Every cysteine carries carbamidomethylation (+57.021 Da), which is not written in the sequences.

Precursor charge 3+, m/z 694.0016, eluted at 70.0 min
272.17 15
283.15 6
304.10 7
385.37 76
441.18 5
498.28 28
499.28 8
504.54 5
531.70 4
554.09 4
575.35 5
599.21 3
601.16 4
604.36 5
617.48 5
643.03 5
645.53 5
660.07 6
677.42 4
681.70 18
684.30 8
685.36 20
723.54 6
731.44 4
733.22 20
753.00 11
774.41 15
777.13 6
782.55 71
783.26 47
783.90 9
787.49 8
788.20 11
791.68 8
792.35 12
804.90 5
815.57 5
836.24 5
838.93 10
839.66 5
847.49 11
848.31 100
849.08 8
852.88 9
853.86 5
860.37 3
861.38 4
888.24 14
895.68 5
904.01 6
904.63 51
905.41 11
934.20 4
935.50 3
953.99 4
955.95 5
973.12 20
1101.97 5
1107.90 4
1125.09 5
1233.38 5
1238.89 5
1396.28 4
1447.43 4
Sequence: QEEEQSEIMEYSVLLPR 99%
Mods: none
Molecular formula: C89H142N22O33S
Calculated mass: 2078.9830 Da
Error: -0.0 ppm
Bonds covered: 8 of 16
Taxon: Homo sapiens
Ions assigned:
y2: 272.17
y3: 385.37
y4: 498.28
y4 iso1: 499.28
b10^2: 617.48
y6: 684.30
b6: 731.44
b12-H2O^2: 733.22
y13^2: 783.26
y7: 847.49
b14^2: 848.31
b7: 860.37
b15^2: 904.63
b10: 1233.38

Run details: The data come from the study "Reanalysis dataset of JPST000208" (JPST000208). The specimen is from Homo sapiens. SILAC-labelled cell lysates (SW480 light, SW620 heavy) mixed, digested, separated by strong cation exchange fractionation followed by reversed-phase nanoLC-MS/MS with CID on an LTQ Orbitrap Velos. Sample details: material: cultured cells; health: colorectal cancer; mixed cell lines: SW480 (non-metastatic) and SW620 (metastatic). Protease: trypsin. Instrument for these spectra: LTQ Orbitrap Velos. Fragment m/z values are accurate only to about 0.5.